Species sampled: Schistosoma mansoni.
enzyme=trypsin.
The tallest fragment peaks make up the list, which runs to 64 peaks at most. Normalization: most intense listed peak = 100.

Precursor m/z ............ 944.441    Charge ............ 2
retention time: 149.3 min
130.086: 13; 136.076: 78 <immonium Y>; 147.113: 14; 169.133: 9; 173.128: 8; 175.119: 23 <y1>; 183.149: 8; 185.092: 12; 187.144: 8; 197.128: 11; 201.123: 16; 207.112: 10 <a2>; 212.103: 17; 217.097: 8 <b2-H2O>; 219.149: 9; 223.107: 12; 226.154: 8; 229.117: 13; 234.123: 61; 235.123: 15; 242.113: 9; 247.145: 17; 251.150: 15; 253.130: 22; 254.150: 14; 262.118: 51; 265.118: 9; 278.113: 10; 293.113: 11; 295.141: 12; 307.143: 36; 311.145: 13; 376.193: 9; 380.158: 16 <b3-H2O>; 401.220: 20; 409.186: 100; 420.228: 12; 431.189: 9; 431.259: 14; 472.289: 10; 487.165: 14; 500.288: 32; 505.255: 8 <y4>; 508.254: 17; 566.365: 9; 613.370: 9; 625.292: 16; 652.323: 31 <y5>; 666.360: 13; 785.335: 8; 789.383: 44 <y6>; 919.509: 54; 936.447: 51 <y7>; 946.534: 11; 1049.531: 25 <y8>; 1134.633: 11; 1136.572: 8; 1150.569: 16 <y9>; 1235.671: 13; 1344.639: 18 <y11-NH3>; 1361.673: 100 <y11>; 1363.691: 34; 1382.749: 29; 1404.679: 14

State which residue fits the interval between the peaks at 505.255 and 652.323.
A difference of 147.068 is observed; it matches phenylalanine (F), residue mass 147.068.

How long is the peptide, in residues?
Its length is 15 residues.

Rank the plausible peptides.
  FSYEPNTLFHFC[Carbamidomethyl]LGR 99%